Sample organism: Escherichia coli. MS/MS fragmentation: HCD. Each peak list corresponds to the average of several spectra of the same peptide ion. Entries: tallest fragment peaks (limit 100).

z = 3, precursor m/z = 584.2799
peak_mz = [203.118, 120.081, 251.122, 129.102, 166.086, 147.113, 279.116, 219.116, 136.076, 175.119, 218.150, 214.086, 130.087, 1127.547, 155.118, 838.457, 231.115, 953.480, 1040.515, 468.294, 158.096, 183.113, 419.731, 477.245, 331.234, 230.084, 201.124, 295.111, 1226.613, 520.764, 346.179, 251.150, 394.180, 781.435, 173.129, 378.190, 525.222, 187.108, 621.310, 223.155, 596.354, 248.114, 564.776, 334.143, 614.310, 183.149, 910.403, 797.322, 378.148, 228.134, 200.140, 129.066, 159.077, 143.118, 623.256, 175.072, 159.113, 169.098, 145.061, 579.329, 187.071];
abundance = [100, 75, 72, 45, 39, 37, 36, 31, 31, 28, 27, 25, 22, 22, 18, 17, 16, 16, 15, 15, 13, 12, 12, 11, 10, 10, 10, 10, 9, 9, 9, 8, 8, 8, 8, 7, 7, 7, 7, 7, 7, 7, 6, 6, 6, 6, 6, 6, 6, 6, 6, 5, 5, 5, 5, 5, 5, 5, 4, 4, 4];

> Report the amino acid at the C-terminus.
Lysine (K)

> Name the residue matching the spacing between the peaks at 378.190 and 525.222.
A residue mass of 147.035, that of methionine (M) with oxidation, matches the observed gap of 147.032.

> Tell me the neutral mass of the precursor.
First m/z − 1.00728, then × 3: 1749.818 Da.

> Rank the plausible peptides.
- FMVM(+15.99)VSSN(+0.98)GGQQHIAK | probable, 85%
- FM(+15.99)VMVSSN(+0.98)GGQQHIAK | unlikely, 10%

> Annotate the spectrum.
120.081 is imm F; 129.102 is y1-H2O; 130.087 is y1-NH3; 147.113 is y1; 159.113 is internal-VS-CO; 169.098 is internal-VS-H2O; 175.072 is internal-SS; 187.108 is internal-VS; 200.140 is y2-H2O; 201.124 is y2-NH3; 203.118 is internal-MV-CO; 218.150 is y2; 223.155 is internal-HI-CO; 231.115 is internal-MV; 251.122 is a2; 251.150 is internal-HI; 279.116 is b2; 331.234 is y3; 334.143 is internal-M(+15.99)VS; 346.179 is internal-VM(+15.99)V; 378.148 is internal-MVM(+15.99); 378.190 is b3; 394.180 is internal-QQH; 419.731 is y8++; 468.294 is y4; 477.245 is y9++; 520.764 is y10++; 525.222 is b4; 579.329 is y5-NH3; 596.354 is y5; 781.435 is y7; 838.457 is y8; 953.480 is y9; 1040.515 is y10; 1127.547 is y11; 1226.613 is y12

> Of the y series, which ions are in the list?
y1, y2, y3, y4, y5, y7, y8, y9, y10, y11 and y12.

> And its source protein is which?
Tol-Pal system protein TolB (tolB, P0A855), residues 345 to 360.

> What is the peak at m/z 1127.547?
m/z 1127.547 is identified as y11, representing the last 11 residues (SSNGGQQHIAK), charge 1+.